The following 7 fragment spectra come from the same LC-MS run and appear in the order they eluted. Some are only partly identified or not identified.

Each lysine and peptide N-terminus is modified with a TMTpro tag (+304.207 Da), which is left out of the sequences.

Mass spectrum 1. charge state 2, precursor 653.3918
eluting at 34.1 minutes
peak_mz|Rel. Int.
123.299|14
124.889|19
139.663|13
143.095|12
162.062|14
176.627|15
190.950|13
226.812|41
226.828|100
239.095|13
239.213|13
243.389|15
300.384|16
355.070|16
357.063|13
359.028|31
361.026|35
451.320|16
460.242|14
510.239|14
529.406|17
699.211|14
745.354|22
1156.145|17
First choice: none found

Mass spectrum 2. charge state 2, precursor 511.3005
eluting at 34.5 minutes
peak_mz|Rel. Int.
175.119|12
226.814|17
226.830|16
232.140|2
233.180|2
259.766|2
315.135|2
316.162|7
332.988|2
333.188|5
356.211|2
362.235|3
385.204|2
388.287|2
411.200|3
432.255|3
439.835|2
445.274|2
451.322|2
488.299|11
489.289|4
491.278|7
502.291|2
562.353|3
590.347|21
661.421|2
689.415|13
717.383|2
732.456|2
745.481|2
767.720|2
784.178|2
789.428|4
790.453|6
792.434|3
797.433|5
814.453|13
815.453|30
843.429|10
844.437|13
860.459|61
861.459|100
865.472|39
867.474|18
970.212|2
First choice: DIGVTGR
Assignment confidence: 65%
Annotated peaks: [(590.35, "b3"), (689.42, "b4"), (175.12, "y1"), (316.16, "y3-NH3"), (333.19, "y3"), (432.26, "y4"), (562.35, "a3"), (502.29, "p-H2O++"), (232.14, "y2"), (661.42, "a4")]

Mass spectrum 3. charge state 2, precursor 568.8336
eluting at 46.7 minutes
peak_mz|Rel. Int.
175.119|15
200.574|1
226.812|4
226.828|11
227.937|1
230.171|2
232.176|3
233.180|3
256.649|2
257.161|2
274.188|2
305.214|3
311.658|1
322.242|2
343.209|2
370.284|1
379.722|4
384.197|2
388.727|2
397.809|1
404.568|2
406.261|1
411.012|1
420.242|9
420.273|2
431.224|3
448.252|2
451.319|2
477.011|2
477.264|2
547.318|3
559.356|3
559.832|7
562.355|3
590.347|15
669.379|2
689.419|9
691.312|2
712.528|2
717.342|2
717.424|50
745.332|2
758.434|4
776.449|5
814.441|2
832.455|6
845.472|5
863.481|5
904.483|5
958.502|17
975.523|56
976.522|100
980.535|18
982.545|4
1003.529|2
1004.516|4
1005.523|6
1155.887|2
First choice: unknown

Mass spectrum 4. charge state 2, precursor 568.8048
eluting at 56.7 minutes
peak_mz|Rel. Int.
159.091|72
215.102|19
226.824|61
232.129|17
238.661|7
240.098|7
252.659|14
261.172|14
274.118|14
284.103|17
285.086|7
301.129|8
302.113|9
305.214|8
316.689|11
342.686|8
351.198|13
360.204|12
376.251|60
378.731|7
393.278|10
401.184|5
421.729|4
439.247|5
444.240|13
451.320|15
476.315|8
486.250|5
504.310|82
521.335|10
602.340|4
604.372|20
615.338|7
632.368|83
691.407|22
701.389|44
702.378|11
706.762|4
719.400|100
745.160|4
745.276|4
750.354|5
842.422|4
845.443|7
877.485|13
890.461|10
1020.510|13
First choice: AQQSWNV
Assignment confidence: 65%
Annotated peaks: [(719.40, "b4"), (632.37, "b3"), (504.31, "b2"), (159.09, "imm W"), (376.25, "b1"), (701.39, "b4-H2O"), (691.41, "a4"), (604.37, "a3"), (215.10, "y2-NH3"), (232.13, "y2"), (274.12, "int SW"), (702.38, "b4-NH3"), (301.13, "int WN"), (305.21, "intact tag"), (476.32, "a2"), (615.34, "b3-NH3"), (401.18, "y3-NH3")]

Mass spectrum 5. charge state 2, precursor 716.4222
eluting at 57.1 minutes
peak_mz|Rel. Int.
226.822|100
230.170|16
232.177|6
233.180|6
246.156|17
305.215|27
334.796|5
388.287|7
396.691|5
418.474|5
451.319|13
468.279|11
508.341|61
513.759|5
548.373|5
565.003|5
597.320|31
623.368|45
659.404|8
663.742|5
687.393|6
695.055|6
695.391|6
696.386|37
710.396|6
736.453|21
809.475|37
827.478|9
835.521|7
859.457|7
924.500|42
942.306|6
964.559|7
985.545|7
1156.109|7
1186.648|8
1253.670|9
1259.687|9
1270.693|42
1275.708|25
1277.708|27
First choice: no reliable match

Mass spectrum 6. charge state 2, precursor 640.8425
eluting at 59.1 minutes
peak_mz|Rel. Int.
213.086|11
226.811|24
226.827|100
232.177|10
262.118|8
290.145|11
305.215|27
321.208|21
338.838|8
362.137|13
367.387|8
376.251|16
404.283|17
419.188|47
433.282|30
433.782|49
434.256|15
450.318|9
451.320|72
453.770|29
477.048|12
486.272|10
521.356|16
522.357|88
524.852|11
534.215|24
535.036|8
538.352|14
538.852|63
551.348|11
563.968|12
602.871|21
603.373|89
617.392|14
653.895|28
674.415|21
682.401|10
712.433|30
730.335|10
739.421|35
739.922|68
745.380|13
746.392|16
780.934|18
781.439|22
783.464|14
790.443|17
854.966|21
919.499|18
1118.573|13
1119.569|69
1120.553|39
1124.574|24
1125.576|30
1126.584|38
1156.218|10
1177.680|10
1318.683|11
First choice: VFMGYGFR
Assignment confidence: 40%
Annotated peaks: [(739.42, "b4"), (305.22, "intact tag"), (404.28, "b1"), (551.35, "b2"), (682.40, "b3"), (730.34, "y6")]

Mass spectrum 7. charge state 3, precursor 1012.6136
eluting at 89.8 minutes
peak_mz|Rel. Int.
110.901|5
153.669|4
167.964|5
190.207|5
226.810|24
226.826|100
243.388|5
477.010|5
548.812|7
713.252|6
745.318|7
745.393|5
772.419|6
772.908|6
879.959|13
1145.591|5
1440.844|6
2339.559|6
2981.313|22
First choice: no reliable match

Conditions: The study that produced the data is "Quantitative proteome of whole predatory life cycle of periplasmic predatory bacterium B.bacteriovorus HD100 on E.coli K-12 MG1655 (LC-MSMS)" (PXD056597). The sample was taken from Bdellovibrio bacteriovorus HD100. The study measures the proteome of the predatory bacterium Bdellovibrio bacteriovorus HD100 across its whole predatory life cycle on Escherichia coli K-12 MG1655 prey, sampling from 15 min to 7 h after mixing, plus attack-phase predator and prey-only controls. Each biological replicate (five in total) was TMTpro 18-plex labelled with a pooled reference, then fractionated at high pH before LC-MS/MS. Sample details: strain: HD100 and K-12 MG1655; material: cell pellet; genotype: wild type; medium: Ca/HEPES buffer. The sample was digested using trypsin. Acquisition instrument: Orbitrap Fusion Lumos.